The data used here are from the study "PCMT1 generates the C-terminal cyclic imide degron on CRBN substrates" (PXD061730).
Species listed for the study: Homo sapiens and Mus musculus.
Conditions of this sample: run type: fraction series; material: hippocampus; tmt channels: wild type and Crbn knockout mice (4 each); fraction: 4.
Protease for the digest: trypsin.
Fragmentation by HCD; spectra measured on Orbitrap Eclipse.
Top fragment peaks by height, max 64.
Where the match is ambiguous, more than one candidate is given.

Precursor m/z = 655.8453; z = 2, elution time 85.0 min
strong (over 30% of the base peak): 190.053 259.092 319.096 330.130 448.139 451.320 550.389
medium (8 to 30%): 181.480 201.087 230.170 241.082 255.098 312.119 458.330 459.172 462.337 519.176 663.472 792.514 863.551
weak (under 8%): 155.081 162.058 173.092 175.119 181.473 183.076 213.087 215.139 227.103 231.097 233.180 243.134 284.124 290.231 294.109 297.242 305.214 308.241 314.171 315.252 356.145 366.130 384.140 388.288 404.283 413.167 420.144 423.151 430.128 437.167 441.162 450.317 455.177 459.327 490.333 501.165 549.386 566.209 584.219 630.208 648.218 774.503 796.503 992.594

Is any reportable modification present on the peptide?
Yes, the peptide bears acetylation on the N-terminus, oxidation on M1 and a TMTpro tag on K8.

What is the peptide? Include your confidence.
  [Acetyl]-M[Oxidation]EEAELVK[TMTpro] (confidence 0.99)

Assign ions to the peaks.
451.32 -> y1, 550.39 -> y2, 663.47 -> y3, 792.51 -> y4, 863.55 -> y5, 992.59 -> y6, 190.05 -> b1, 319.10 -> b2, 448.14 -> b3, 519.18 -> b4, 648.22 -> b5, 774.50 -> y4-H2O, 255.10 -> b2-CH4SO, 384.14 -> b3-CH4SO, 430.13 -> b3-H2O, 455.18 -> b4-CH4SO, 501.17 -> b4-H2O, 584.22 -> b5-CH4SO, 630.21 -> b5-H2O, 162.06 -> a1, 420.14 -> a3, 173.09 -> EA-CO internal, 183.08 -> EA-H2O internal, 201.09 -> EA internal, 215.14 -> EL-CO internal, 231.10 -> EE-CO internal, 241.08 -> EE-H2O internal, 243.13 -> EL internal, 259.09 -> EE internal, 312.12 -> EEA-H2O internal, 314.17 -> AEL internal, 330.13 -> EEA internal, 459.17 -> EEAE internal, 305.21 -> cleaved tag

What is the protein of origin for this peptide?
Palmdelphin (PALMD, Q9NP74, Homo sapiens), residues 1 to 8; it is shared, with other genes numbering 1.